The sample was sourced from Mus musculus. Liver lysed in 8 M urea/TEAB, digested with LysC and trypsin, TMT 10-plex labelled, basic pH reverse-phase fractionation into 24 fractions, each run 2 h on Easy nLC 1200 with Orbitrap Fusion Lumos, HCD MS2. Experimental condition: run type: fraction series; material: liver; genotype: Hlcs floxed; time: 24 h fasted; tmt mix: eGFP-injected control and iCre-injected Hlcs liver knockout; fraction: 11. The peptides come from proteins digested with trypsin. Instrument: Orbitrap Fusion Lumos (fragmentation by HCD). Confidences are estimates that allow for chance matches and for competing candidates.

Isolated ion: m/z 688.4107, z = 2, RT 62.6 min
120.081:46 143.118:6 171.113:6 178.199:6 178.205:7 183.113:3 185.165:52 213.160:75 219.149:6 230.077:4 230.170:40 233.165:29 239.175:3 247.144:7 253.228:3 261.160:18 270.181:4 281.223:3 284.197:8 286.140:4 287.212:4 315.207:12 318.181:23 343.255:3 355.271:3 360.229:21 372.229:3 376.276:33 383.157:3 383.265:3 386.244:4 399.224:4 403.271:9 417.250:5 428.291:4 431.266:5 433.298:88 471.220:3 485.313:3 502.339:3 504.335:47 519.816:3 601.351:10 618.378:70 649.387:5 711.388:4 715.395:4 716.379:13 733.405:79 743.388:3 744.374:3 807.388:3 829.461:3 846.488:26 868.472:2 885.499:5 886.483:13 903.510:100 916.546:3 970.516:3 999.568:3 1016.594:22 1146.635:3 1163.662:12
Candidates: {"LVFLGLDNAGK[TMT6plex]": "99%"}
Monoisotopic mass: 1374.8074 Da | Precursor error: -0.4 ppm | Intensity explained: 88% | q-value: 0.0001 | Observed mass: 1374.807 Da
Marked peaks:
| m/z | ion |
|---|---|
| 120.08 | imm(F) |
| 143.12 | LG-CO internal |
| 171.11 | LG internal |
| 185.17 | a2 |
| 213.16 | b2 |
| 219.15 | VF-CO internal |
| 230.08 | DN internal |
| 230.17 | cleaved tag |
| 233.17 | FL-CO internal |
| 247.14 | VF internal |
| 261.16 | FL internal |
| 284.20 | LGL internal |
| 286.14 | GLD internal |
| 318.18 | FLG internal |
| 360.23 | b3 |
| 376.28 | y1 |
| 399.22 | LGLD internal |
| 417.25 | VFLG internal |
| 431.27 | FLGL internal |
| 433.30 | y2 |
| 504.34 | y3 |
| 601.35 | y4-NH3 |
| 618.38 | y4 |
| 715.40 | y5-H2O |
| 716.38 | y5-NH3 |
| 733.41 | y5 |
| 829.46 | y6-NH3 |
| 846.49 | y6 |
| 885.50 | y7-H2O |
| 886.48 | y7-NH3 |
| 903.51 | y7 |
| 999.57 | y8-NH3 |
| 1016.59 | y8 |
| 1146.64 | y9-NH3 |
| 1163.66 | y9 |